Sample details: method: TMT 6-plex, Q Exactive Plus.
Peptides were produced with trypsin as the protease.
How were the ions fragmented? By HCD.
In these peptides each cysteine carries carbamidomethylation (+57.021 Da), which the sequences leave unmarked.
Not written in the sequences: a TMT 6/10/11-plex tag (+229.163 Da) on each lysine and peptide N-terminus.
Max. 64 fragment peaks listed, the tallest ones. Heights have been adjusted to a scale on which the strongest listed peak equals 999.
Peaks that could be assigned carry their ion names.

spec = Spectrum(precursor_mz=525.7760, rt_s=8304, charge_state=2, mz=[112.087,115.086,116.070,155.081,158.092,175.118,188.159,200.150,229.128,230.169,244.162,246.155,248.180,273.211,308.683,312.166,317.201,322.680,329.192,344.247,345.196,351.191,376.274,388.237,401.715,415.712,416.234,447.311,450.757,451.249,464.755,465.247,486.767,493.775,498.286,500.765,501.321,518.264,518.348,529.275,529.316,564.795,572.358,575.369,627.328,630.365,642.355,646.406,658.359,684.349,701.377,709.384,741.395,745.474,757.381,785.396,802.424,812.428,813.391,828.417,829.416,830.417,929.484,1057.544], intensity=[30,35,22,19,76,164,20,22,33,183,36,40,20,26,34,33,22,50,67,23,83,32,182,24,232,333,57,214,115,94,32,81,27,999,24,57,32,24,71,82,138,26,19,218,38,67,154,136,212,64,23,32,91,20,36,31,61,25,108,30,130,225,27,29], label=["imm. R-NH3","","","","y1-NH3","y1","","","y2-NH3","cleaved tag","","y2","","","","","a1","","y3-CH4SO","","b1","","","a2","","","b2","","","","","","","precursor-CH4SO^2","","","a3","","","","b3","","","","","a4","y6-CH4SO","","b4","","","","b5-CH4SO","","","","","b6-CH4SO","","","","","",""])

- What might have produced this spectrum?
  #1 DALEM(ox)AR: 0.99
Another precursor seems to contribute: REEGEVAGAAK (3+, m/z 525.63): 376.274 is y1; 447.311 is y2; 518.348 is y3; 575.369 is y4; 646.406 is y5; 701.377 is b4; 745.474 is y6; 830.417 is b5; 929.484 is b6; 1057.544 is b8